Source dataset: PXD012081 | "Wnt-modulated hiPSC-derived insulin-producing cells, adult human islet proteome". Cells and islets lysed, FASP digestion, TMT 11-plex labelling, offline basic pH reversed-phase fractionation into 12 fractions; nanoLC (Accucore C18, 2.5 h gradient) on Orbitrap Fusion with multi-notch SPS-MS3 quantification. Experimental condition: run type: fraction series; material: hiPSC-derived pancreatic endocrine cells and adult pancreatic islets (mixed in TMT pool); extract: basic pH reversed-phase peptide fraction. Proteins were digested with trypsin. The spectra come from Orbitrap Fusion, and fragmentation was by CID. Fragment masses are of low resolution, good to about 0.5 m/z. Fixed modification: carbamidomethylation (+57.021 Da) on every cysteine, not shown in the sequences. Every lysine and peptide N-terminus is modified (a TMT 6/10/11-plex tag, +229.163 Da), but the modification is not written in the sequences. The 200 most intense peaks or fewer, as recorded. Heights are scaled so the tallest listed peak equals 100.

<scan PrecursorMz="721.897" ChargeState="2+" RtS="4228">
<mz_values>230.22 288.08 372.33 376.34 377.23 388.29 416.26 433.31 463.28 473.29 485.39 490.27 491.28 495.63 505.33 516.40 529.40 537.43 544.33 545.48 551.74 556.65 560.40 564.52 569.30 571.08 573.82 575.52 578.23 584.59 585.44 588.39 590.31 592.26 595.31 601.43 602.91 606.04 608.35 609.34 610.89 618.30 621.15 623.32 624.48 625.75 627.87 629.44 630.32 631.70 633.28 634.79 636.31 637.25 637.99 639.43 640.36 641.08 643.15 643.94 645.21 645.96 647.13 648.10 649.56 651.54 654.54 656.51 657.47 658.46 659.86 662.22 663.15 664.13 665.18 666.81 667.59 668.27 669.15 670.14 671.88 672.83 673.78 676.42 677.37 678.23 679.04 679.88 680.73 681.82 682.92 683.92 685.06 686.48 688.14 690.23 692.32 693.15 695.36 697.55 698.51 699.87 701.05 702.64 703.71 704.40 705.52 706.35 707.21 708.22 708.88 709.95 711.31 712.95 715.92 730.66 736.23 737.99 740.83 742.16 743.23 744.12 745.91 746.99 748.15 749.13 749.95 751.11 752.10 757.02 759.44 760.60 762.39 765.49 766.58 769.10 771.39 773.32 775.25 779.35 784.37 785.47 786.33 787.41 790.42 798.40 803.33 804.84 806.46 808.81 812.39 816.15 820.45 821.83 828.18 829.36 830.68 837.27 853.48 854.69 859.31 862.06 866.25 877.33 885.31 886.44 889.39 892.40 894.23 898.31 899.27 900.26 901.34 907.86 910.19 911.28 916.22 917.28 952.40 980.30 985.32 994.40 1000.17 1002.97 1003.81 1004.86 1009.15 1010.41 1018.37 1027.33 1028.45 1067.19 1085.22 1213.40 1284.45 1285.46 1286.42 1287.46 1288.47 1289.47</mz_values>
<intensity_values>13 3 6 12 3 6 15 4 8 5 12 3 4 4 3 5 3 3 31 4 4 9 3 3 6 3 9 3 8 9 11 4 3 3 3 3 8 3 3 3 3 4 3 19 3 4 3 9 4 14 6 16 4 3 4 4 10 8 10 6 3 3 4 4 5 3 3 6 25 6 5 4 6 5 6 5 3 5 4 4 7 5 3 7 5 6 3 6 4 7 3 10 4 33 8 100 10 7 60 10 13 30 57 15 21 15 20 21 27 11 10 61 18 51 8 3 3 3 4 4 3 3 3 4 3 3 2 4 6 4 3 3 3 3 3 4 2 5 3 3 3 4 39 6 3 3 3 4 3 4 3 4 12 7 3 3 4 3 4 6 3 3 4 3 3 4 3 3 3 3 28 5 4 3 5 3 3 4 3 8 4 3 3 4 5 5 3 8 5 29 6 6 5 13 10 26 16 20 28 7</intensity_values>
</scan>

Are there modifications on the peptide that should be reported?
None to report.

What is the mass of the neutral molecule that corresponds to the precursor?
1441.779 Da, the result of (m/z minus 1.00728) times 2.

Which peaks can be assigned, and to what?
y1 (376.34) | y1 isotope (377.23) | a1 (388.29) | b1 (416.26) | y2 (463.28) | b2 (544.33) | b2 isotope (545.48) | y3 (623.32) | y3 isotope (624.48) | a3 (629.44) | b3-H2O (639.43) | b3-NH3 (640.36) | b3 (657.47) | b3 isotope (658.46) | p-H2O^2 (712.95) | y4 (786.33) | y4 isotope (787.41) | b4 (820.45) | y5 (899.27) | y5 isotope (900.26) | b5 (980.30) | y6-NH3 (1010.41) | y6 (1027.33) | y6 isotope (1028.45)

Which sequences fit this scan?
  WQIYCSK - confident, 99%

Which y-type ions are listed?
y1, y2, y3, y4, y5 and y6.

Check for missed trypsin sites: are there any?
None present.